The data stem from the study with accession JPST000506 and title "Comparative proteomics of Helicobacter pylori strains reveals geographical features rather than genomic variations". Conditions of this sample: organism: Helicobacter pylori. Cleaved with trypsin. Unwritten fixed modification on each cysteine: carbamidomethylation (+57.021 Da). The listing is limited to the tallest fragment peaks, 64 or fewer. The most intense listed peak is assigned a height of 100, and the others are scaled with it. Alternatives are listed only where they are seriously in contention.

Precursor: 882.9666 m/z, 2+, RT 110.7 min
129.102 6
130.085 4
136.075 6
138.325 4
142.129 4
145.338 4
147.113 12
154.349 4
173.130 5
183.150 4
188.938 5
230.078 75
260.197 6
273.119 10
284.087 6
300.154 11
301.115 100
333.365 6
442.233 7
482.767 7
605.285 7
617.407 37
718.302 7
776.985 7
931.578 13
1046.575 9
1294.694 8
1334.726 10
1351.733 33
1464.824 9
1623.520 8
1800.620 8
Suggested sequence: NDAIGTFDSLNPFILK
Estimated confidence: 0.99
Mods: none
Elemental formula: C81H125N19O25
Monoisotopic mass: 1763.9094 Da
Matched intensity: 79%
Backbone bonds with an ion: 9 of 15
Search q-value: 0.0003
Precursor neutral mass: 1763.919 Da
Order not fixed by the main ion series: N1-D2, T6-F7, S9-N11, P12-I14
Labelled peaks:
b3	301.115
b2	230.078
y5	617.407
y12	1351.733
y8	931.578
y1	147.113
int(DAI)	300.154
y12-NH3	1334.726
a3	273.119
y9	1046.575
y13	1464.824
y11	1294.694
y2	260.197
y1-H2O	129.102
b3-NH3	284.087
y1-NH3	130.085